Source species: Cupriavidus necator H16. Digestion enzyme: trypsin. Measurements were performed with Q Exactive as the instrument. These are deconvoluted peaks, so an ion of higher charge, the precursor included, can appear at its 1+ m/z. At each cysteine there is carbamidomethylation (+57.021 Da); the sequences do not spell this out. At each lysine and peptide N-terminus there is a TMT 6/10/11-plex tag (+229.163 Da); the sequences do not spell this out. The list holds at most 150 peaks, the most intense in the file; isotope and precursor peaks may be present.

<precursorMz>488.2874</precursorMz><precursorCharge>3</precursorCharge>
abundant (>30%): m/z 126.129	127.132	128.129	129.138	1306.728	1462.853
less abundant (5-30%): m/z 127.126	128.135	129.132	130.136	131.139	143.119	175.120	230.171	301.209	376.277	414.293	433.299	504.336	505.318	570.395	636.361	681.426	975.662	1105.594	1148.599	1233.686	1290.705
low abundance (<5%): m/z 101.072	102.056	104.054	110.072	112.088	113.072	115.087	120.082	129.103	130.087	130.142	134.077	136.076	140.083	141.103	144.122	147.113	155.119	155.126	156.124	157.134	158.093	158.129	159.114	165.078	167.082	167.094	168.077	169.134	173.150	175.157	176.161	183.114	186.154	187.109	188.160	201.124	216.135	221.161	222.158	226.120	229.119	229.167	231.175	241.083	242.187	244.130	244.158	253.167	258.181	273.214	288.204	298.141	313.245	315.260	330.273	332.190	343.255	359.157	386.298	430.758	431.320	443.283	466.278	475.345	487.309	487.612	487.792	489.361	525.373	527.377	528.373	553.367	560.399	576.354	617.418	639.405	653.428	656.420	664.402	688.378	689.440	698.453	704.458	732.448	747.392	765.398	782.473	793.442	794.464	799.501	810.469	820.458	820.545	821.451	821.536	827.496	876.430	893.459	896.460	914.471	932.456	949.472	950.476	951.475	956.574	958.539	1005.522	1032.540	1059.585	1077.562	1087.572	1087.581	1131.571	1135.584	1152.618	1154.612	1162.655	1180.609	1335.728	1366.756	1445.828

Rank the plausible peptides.
  ALRQEMEK, confident

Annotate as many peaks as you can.
mz,ion
101.072,Q immonium
102.056,E immonium
104.054,M immonium
112.088,R-NH3 immonium
126.129,reporter ion
127.126,reporter ion
127.132,reporter ion
128.129,reporter ion
128.135,reporter ion
129.132,reporter ion
129.138,reporter ion
130.136,reporter ion
130.142,reporter ion
131.139,reporter ion
230.171,tag ion
231.175,tag ion 13C
244.158,y2-H2O 2+
253.167,y2 2+
273.214,a1
301.209,b1
376.277,y1
386.298,a2
414.293,b2
487.309,y2-H2O
505.318,y2
553.367,b3-NH3
570.395,b3
636.361,y3
681.426,b4-NH3
698.453,b4
747.392,y4-H2O
765.398,y4
799.501,a5
810.469,b5-NH3
827.496,b5
876.430,y5-NH3
893.459,y5
958.539,b6
1032.540,y6-NH3
1059.585,a7
1087.581,b7
1162.655,y7
1462.853,precursor

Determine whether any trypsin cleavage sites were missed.
1 left uncut: after R3.

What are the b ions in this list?
b1, b2, b3, b4, b5, b6 and b7.